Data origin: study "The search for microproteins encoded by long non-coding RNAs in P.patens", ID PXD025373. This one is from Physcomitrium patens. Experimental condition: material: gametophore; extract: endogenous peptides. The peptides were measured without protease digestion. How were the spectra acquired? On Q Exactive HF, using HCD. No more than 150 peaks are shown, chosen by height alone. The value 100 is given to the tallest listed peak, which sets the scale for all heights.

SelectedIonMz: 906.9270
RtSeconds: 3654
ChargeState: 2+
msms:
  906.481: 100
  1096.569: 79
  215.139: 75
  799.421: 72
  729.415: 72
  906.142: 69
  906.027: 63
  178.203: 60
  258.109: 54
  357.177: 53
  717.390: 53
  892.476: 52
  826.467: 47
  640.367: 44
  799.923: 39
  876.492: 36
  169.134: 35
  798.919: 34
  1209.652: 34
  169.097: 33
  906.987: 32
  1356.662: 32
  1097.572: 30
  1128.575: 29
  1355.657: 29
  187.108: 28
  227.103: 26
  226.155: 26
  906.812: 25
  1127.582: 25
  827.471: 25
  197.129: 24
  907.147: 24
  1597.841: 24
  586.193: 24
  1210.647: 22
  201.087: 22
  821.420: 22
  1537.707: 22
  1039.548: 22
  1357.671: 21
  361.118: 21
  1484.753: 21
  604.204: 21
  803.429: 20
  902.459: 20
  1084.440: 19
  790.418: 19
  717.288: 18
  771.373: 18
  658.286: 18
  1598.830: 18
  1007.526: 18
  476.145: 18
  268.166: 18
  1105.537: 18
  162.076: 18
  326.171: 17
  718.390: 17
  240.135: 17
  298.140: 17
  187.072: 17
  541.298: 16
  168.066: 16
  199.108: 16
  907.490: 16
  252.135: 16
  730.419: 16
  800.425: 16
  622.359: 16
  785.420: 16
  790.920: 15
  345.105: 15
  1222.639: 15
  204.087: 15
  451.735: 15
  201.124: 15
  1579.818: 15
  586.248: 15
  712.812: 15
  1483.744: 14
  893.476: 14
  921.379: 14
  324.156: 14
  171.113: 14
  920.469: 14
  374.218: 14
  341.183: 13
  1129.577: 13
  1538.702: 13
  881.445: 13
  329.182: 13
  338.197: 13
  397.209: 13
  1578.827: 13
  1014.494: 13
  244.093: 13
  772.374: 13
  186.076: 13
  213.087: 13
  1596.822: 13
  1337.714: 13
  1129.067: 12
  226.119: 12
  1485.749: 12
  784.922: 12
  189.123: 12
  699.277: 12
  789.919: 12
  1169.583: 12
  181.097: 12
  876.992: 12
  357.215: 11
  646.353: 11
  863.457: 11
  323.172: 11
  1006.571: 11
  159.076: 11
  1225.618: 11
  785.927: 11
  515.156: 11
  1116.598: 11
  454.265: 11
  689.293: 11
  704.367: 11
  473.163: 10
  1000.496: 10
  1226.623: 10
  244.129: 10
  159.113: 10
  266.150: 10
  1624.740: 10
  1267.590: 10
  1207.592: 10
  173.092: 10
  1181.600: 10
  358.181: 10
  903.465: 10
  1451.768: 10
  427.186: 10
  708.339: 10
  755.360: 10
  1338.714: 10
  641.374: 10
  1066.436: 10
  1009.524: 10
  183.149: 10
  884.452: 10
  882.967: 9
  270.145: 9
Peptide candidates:
1. MGGDDGALGFYPKDISVA, probability 99%
Mods: none
Formula: C80H121N19O27S
Bonds covered: 10 of 17
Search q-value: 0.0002
Organism: Physcomitrium patens
Observed mass: 1811.839 Da
Residues the ladder does not order: M1-D4, G6-A7, P12-D14, V17-A18
Fragment ions: 1096.569 (y10) | 729.415 (y7) | 357.177 (DGAL internal) | 892.476 (y8) | 640.367 (PKDISV internal) | 1209.652 (y11) | 1097.572 (y10 iso1) | 586.193 (b7-H2O) | 1210.647 (y11 iso1) | 1537.707 (b15) | 1039.548 (y9) | 361.118 (b4) | 604.204 (b7) | 1084.440 (b11) | 717.288 (b8) | 476.145 (b5) | 541.298 (PKDIS internal) | 730.419 (y7 iso1) | 345.105 (GGDD internal) | 712.812 (b14(2+)) | 893.476 (y8 iso1) | 921.379 (b10) | 171.113 (y2-H2O) | 341.183 (PKD internal) | 1538.702 (b15 iso1) | 244.093 (DGA internal) | 1337.714 (y13) | 189.123 (y2) | 699.277 (b8-H2O) | 357.215 (KDI internal) | 515.156 (b6-H2O) | 454.265 (PKDI internal) | 689.293 (a8) | 1624.740 (b16) | 358.181 (DGAL internal iso1) | 1338.714 (y13 iso1) | 641.374 (PKDISV internal iso1) | 1066.436 (b11-H2O)